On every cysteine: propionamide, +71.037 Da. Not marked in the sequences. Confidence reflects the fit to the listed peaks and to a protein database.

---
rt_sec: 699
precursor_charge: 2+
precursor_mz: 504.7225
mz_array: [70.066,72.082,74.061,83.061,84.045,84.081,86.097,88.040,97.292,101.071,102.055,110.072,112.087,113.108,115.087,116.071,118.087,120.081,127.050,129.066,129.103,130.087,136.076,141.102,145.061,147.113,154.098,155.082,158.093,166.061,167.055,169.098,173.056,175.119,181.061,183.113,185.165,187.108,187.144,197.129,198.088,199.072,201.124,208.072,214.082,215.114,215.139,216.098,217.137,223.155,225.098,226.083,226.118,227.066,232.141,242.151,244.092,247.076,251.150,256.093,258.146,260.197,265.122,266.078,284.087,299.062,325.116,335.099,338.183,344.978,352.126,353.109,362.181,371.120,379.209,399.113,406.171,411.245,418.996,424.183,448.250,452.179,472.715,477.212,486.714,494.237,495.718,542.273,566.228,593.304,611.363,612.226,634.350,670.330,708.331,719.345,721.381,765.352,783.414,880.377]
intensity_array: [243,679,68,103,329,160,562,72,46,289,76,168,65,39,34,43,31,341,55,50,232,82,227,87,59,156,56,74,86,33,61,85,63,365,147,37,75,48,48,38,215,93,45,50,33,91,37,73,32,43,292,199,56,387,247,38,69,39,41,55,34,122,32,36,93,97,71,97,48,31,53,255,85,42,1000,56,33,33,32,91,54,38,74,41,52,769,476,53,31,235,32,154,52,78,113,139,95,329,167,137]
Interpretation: QDGS(+27.99)VDFGR
Match confidence: strong, 90%
Modified residues: formylation on S4 | Formula: C41H61N13O17 | Calculated mass: 1007.4308 Da | Precursor mass error: -0.4 ppm | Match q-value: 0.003 | From protein: Fibrinogen beta chain (FGB, P02675) | Residues: 286-294 | Species: Homo sapiens | Order not shown by the fragments: none
Peaks accounted for: 379.209 = y3; 494.237 = y4; 72.082 = immonium V; 495.718 = precursor-H2O(2+); 227.066 = b2-NH3; 175.119 = y1; 120.081 = immonium F; 84.045 = immonium Q-NH3; 765.352 = y7; 101.071 = a1; 232.141 = y2; 593.304 = y5; 226.083 = b2-H2O; 612.226 = b6-H2O; 880.377 = y8; 708.331 = y6; 284.087 = b3-NH3; 215.114 = y2-NH3; 158.093 = y1-NH3; 362.181 = y3-NH3; 216.098 = a2; 88.040 = immonium D; 244.092 = b2; 112.087 = immonium R-NH3; 173.056 = internal DG; 145.061 = internal DG-CO; 399.113 = b4-NH3; 477.212 = y4-NH3

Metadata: The sample was taken from Homo sapiens. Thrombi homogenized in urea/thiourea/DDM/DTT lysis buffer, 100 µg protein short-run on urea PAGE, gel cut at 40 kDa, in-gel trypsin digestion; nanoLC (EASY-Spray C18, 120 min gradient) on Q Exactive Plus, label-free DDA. Sample conditions: material: cerebral thrombus; clinical group: acute ischemic stroke with large vessel occlusion; treatment: mechanical thrombectomy; extract: gel portion 130-40 kDa, in-gel tryptic digest. Digestion protease: trypsin. Precursors were fragmented using HCD.